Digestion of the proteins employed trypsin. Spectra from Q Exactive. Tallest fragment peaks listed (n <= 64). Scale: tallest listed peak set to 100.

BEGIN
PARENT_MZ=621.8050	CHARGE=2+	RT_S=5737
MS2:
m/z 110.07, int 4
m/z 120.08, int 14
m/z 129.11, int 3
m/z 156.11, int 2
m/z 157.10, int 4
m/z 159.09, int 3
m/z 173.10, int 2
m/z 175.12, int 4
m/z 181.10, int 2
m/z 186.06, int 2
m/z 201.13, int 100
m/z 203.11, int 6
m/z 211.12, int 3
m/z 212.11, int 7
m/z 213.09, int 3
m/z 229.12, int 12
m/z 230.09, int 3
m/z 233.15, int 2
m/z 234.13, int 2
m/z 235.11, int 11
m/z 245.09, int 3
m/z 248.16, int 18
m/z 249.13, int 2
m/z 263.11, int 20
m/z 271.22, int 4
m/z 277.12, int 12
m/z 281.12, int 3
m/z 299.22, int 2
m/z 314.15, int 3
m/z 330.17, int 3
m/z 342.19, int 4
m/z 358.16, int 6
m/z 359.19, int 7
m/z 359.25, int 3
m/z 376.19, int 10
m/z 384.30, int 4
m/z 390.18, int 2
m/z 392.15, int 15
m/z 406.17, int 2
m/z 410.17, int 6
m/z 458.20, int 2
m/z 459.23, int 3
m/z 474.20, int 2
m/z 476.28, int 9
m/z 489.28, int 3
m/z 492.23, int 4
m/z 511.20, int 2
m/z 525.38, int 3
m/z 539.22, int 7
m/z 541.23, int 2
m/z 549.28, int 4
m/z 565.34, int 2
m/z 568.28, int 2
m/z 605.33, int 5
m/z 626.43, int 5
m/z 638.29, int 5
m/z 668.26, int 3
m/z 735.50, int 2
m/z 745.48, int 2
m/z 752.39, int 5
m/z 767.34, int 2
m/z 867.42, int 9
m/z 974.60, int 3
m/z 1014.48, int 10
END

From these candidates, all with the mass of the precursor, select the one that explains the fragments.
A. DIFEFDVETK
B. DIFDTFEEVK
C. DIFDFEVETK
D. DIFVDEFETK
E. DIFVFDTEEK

The answer is C.

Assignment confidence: very high, 99%
Peak labels: y2 = 248.16, y4 = 476.28, y5 = 605.33, y6 = 752.39, y7 = 867.42, y8 = 1014.48, b2 = 229.12, b3 = 376.19, b5 = 638.29, b6 = 767.34, y1-H2O = 129.11, y3-H2O = 359.19, a2 = 201.13, int FD-CO = 235.11, int FE-CO = 249.13, int FD = 263.11, int FE = 277.12, int VET = 330.17, int EVE = 358.16, int DFE = 392.15, int FDF = 410.17, int FDFE = 539.22, immonium F = 120.08